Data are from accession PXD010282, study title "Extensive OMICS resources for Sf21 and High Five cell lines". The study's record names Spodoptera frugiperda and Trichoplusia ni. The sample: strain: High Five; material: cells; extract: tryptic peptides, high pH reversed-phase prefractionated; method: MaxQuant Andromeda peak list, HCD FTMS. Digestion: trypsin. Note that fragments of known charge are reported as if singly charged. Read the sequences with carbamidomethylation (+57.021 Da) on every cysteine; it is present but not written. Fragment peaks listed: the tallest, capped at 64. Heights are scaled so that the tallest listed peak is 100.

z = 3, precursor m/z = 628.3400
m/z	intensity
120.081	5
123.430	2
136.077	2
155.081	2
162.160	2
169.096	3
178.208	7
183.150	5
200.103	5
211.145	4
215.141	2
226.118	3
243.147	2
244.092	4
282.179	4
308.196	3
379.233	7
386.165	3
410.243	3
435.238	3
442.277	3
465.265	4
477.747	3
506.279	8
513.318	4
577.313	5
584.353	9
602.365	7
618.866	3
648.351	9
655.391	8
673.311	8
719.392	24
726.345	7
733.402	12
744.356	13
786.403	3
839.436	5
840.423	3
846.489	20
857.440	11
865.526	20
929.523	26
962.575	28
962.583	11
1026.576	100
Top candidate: AGAASDSLALPPLAAAALM[Oxidation]R
Probability: 0.99
Mods: oxidation on M19; Bond coverage: 10 of 19; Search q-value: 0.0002; Protein: Transportin-3 (LOC113497709, A0A7E5VXY6); Position in protein: 541-560; Measured neutral mass: 1881.998 Da; Order not fixed by the main ion series: A1-A3, A4-L8, P12-L13, L18-R20
Peak assignments:
120.081	5	n/a
123.430	2	n/a
136.077	2	n/a
155.081	2	n/a
162.160	2	n/a
169.096	3	n/a
178.208	7	n/a
183.150	5	internal-LP-28
200.103	5	b(3)
211.145	4	internal-LP
215.141	2	n/a
226.118	3	n/a
243.147	2	n/a
244.092	4	n/a
282.179	4	internal-ALP
308.196	3	internal-LPP
379.233	7	internal-ALPP
386.165	3	n/a
410.243	3	n/a
435.238	3	y(3)
442.277	3	y(4)-64
465.265	4	y(9)^2+
477.747	3	n/a
506.279	8	y(4)
513.318	4	y(5)-64
577.313	5	y(5)
584.353	9	y(6)-64
602.365	7	n/a
618.866	3	n/a
648.351	9	y(6)
655.391	8	y(7)-64
673.311	8	b(8)
719.392	24	y(7)
726.345	7	b(9)-18
733.402	12	n/a
744.356	13	b(9)
786.403	3	n/a
839.436	5	b(10)-18
840.423	3	n/a
846.489	20	n/a
857.440	11	b(10)
865.526	20	y(9)-64
929.523	26	y(9)
962.575	28	y(10)-64
962.583	11	n/a
1026.576	100	y(10)